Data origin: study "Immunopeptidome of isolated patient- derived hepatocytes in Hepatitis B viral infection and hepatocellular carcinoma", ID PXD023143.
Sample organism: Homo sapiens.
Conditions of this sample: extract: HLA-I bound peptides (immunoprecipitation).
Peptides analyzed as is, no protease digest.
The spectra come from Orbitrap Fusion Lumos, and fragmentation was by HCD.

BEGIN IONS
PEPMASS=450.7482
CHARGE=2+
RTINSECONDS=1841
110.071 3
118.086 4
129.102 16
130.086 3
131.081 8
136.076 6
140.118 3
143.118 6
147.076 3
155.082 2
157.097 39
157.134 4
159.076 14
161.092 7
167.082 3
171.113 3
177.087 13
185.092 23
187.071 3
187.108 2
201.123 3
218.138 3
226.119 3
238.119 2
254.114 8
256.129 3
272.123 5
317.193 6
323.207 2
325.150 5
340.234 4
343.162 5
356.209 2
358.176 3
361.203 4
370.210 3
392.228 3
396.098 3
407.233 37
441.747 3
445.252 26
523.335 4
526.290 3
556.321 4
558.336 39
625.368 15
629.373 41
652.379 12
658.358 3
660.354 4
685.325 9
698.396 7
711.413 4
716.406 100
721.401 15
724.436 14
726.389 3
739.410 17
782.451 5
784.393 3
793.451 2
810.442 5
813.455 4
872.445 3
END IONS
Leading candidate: SPSALQRAA
Posterior probability: 0.99
Modified residues: none | Chemical formula: C37H65N13O13 | Theoretical neutral mass: 899.4825 Da | Mass error: -0.7 ppm | Matched intensity: 63% | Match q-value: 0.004 | Protein: Voltage-gated inwardly rectifying potassium channel KCNH7 (KCNH7, Q9NS40) | Taxon: Homo sapiens | Residues whose order the peaks leave open: none
Peak labels: y2 161.092 | y3 317.193 | y4 445.252 | y5 558.336 | y6 629.373 | y7 716.406 | y8 813.455 | y8++ 407.233 | b2 185.092 | b3 272.123 | b4 343.162 | y7-H2O 698.396 | b2-H2O 167.082 | b3-H2O 254.114 | b4-H2O 325.150 | a2 157.097 | precursor-H2O++ 441.747 | int SA-CO 131.081 | int SA 159.076 | int PSA-H2O 238.119 | int PSA 256.129